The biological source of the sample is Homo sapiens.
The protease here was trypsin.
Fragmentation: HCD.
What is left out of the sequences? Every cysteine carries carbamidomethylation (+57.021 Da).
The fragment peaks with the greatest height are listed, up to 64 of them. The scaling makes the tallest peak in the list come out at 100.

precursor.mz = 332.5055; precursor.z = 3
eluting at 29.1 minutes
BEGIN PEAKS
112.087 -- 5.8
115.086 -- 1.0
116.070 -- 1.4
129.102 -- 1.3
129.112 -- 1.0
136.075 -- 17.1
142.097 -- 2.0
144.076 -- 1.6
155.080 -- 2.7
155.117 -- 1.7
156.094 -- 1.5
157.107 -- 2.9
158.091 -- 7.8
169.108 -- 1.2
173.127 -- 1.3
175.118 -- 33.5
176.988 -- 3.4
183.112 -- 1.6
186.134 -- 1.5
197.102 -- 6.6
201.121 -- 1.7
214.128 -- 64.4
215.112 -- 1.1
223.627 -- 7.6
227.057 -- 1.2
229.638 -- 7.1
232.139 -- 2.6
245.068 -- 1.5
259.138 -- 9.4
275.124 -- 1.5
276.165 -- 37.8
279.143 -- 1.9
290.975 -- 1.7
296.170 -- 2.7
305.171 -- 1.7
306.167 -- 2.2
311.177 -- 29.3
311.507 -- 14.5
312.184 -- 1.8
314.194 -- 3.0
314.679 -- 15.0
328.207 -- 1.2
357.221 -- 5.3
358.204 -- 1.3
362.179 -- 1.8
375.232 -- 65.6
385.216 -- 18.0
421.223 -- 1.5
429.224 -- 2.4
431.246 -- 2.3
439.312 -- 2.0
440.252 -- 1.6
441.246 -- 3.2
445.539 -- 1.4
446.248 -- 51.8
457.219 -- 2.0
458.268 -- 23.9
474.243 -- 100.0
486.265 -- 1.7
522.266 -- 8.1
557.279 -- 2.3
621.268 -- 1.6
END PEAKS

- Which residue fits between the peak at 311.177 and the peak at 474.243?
  The spacing comes out at 163.066. That corresponds to tyrosine (Y), residue mass 163.063.

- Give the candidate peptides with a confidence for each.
  RGPYM[Oxidation]VTR (99%)

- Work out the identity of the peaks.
  112.087 is imm(R-17), 129.112 is a1, 136.075 is imm(Y), 155.080 is internal GP, 156.094 is b3^2, 157.107 is y1-18, 158.091 is y1-17, 173.127 is internal VT-28, 175.118 is y1, 183.112 is internal VT-18, 186.134 is a2, 197.102 is b2-17, 201.121 is internal VT, 214.128 is b2, 259.138 is y2-17, 276.165 is y2, 311.177 is b3, 357.221 is y3-18, 358.204 is y3-17, 375.232 is y3, 446.248 is a4, 457.219 is b4-17, 458.268 is y4-64, 474.243 is b4, 522.266 is y4, 557.279 is b5-64

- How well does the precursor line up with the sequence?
  The calculated m/z comes out at 332.5079, for an error of -7.2 ppm.

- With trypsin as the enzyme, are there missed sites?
  Missed after R1; count 1.